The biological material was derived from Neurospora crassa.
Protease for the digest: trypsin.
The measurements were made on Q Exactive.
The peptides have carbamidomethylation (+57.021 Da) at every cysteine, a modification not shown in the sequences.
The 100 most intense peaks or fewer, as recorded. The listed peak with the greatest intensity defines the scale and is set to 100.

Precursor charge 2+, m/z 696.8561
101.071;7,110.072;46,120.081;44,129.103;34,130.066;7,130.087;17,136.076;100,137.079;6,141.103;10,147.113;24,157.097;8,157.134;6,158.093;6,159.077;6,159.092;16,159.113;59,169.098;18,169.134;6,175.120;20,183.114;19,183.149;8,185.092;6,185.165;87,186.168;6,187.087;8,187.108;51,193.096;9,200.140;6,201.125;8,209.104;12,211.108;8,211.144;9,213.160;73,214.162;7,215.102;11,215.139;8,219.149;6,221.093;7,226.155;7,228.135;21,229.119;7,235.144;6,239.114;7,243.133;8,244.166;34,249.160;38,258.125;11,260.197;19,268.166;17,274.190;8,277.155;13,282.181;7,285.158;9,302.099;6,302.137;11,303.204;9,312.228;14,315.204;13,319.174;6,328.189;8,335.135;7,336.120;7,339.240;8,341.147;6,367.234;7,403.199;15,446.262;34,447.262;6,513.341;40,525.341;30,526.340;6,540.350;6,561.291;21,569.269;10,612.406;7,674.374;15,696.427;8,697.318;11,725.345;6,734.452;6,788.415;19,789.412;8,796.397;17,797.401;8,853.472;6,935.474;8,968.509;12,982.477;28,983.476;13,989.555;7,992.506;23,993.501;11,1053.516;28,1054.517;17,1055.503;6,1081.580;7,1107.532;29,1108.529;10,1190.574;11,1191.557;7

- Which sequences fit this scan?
  VSVDGFNLDGELK (very high)

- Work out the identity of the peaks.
  immonium F 120.081
y1-H2O 129.103
y1-NH3 130.087
y1 147.113
a2 159.113
b2-H2O 169.098
b2 187.108
y2 260.197
b3-H2O 268.166
internal DGE 302.099
internal SVD 302.137
y4 446.262
y4 13C 447.262
y5 561.291
y6 674.374
y7 788.415
y7 13C 789.412
y9 992.506
y9 13C 993.501
y10 1107.532
y10 13C 1108.529

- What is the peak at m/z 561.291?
  At m/z 561.291 the ion is y5, which denotes the last 5 residues (DGELK), charge 1+.